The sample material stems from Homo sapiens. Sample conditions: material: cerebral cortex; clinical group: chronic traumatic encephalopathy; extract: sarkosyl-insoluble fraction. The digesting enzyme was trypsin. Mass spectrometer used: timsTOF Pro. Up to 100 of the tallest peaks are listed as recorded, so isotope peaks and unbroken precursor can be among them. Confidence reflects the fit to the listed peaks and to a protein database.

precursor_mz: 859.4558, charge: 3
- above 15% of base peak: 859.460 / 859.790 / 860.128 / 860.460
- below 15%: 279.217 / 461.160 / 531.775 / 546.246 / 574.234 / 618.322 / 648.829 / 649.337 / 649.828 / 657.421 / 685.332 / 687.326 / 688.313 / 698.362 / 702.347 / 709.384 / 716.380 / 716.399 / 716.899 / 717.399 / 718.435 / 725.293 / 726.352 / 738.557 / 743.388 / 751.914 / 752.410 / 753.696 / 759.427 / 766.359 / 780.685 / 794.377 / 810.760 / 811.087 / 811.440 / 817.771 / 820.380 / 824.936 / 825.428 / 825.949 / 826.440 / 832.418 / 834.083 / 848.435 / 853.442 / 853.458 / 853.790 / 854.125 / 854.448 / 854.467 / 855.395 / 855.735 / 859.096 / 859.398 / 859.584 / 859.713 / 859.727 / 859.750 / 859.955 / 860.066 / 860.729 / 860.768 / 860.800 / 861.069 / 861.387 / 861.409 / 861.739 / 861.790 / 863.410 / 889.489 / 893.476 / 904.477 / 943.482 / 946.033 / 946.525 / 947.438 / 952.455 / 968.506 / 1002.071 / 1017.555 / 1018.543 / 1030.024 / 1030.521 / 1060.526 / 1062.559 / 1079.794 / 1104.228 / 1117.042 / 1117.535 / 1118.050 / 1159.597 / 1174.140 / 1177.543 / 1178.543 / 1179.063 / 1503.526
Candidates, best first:
#1 ETDDLILKPGVVHVIDVDRGEEK	almost certain
Modified residues: none
Chemical formula: C112H186N30O39
Monoisotopic mass: 2575.3493 Da
Precursor error: -1.5 ppm
Intensity explained: 23%
Bonds covered: 11 of 22
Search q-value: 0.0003
Organism: Homo sapiens
Neutral mass: 2575.346 Da
Cleavage: one end was not made by the enzyme
Order not shown by the fragments: E1-D4, L7-K8, P9-V11, V17-D18, R19-K23
Matched peaks:
y5+ 618.322
y7+ +VD 832.418
y8+ +D 947.438
y9+ +I 1060.526
y10+ +V 1159.597
y11++ +H 648.829
y12++ +V 698.362
y15++ +PGV 824.936
y18++ +ILK 1002.071
b4+ 461.160
b5+ +L 574.234
b6+ +I 687.326
b13++ 709.384
parent-H2O+++ 853.458
parent+++ 859.460
y11++ isotope 649.337
parent-H2O+++ isotope 853.790
parent-H2O+++ 2nd isotope 854.125
parent-H2O+++ 3rd isotope 854.467